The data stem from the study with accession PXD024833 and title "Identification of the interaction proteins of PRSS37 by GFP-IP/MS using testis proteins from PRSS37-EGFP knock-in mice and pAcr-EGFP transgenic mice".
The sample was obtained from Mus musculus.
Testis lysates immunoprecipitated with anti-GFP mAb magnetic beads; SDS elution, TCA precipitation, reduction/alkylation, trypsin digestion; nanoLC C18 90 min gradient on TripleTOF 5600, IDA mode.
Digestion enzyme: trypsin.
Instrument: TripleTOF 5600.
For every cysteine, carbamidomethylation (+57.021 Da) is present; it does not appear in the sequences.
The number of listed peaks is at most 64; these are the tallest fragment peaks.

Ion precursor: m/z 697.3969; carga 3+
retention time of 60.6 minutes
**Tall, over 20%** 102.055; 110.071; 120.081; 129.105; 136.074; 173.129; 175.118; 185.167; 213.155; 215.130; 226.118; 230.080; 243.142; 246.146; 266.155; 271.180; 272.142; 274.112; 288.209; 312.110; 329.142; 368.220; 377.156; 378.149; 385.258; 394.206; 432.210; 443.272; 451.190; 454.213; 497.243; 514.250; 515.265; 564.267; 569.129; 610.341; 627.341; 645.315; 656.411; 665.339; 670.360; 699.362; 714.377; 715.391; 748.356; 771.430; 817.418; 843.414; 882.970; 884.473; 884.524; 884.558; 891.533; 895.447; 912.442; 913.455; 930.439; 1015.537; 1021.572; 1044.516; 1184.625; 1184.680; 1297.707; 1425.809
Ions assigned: 175.118 y1 +R; 385.258 y3 +PL; 656.411 y6 +ATV; 771.430 y7 +D; 884.524 y8 +L; 1021.572 y9 +H; 1184.625 y10 +Y; 1297.707 y11 +L; 1425.809 y12 +Q; 882.970 y16++; 271.180 y2-NH3; 185.167 a2; 110.071 Imm-H; 136.074 Imm-Y
Proposed peptides:
#1 LVIGGPQQLYHLDATVPLR - 99%
Modifications: none
Formula: C96H156N26O26
Theoretical neutral mass: 2089.1684 Da
Share of listed intensity explained: 25%
Protein match: PIH1 domain-containing protein 1 (Pih1d1, Q9CQJ2)
Location: 244-262
Observed mass: 2089.169 Da
Order not fixed by the main ion series: L1-I3, G4-Q7, A14-V16, P17-L18